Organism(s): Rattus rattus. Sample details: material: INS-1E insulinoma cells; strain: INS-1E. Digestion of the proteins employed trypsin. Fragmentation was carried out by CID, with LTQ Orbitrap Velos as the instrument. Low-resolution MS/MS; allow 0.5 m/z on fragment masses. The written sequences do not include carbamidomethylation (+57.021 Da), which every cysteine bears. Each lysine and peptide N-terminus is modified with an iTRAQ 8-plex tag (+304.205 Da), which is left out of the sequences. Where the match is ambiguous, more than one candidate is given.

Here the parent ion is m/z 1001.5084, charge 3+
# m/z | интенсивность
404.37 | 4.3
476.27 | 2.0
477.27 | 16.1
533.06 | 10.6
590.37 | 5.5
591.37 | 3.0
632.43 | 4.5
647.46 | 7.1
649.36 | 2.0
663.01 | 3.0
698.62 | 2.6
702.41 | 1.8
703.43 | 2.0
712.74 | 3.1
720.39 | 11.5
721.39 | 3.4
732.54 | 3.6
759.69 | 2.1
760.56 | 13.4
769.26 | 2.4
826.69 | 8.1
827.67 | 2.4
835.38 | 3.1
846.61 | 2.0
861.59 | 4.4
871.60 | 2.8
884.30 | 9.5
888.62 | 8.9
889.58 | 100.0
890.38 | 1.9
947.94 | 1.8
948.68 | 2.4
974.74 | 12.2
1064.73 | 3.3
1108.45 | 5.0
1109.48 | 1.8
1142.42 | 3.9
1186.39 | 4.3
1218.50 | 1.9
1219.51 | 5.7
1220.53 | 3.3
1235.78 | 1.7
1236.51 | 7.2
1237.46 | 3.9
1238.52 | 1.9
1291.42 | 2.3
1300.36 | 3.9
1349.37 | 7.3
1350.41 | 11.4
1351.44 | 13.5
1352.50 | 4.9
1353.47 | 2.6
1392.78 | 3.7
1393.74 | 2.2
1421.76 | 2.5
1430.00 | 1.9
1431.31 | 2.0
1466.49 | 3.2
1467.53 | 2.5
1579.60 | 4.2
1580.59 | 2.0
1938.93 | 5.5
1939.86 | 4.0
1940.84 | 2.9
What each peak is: 720.39: y6 | 835.38: y7 | 1108.45: y9 | 1236.51: y10 | 1351.44: y11 | 1466.49: y12 | 1579.60: y13 | 1938.93: y16 | 1186.39: y17 2+ | 1300.36: y19 2+ | 404.37: b1 | 632.43: b3 | 1064.73: b4 | 533.06: b4 2+ | 663.01: b6 2+ | 712.74: b7 2+ | 769.26: b8 2+ | 826.69: b9 2+ | 884.30: b10 2+ | 1142.42: b14 2+ | 1350.41: b17 2+ | 1219.51: y10-NH3 | 721.39: y6 isotope | 1109.48: y9 isotope | 1220.53: y10-NH3 isotope | 1237.46: y10 isotope | 1352.50: y11 isotope | 1467.53: y12 isotope | 1580.59: y13 isotope | 1939.86: y16 isotope
Likeliest peptide: VEVKPYVLDDQLCDECQGAR
Assignment confidence: 0.99
Modified residues: only the fixed ones; Molecular formula: C114[13C]14H208N34[15N]2O42S2; Calculated monoisotopic mass: 3001.5099 Da; Precursor error: -2.2 ppm; Bond coverage: 12 of 19; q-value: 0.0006; Order not fixed by the main ion series: E2-V3, P5-Y6, L12-C13, E15-Q17, G18-R20